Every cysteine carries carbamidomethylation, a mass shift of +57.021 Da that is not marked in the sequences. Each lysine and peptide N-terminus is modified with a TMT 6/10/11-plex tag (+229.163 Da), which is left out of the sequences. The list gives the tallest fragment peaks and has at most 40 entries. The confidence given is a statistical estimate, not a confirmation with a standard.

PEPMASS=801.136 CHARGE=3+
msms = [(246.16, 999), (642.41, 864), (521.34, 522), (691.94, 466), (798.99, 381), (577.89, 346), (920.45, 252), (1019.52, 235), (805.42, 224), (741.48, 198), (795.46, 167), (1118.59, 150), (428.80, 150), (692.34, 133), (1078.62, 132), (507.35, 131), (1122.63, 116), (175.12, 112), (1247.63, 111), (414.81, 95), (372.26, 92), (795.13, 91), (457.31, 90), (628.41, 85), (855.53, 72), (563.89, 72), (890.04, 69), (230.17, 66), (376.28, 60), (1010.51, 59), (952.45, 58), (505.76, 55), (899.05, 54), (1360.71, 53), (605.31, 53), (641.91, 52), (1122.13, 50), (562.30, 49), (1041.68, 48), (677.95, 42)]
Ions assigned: y1 (175.12), y2 (246.16), y5 (605.31), y6 (692.34), y7 (805.42), y8 (920.45), y9 (1019.52), y10 (1118.59), y11 (1247.63), y12 (1360.71), b3++ (372.26), b4++ (428.80), b5++ (457.31), b6 (1041.68), b6++ (521.34), b7++ (577.89), b8++ (642.41), b9++ (691.94), b10++ (741.48), b11++ (798.99), b12++ (855.53), b13++ (899.05), b16++ (1078.62), b13-H2O++ (890.04), precursor-H2O+++ (795.13), precursor-NH3+++ (795.46), tag ion (230.17)
Rank 1: KVGIGQLEVVDLSMLDAR
How sure: 99%
Modified residues: only the fixed ones; Monoisotopic mass: 2400.3816 Da; Bond coverage: 13 of 17; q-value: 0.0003

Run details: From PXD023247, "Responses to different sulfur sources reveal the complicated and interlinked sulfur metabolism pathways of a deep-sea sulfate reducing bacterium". The sample was prepared from Oceanidesulfovibrio marinus. Conditions of this sample: run type: fraction series; strain: CS1; material: cells. Cleavage enzyme: trypsin. Setup: Q Exactive Plus, HCD.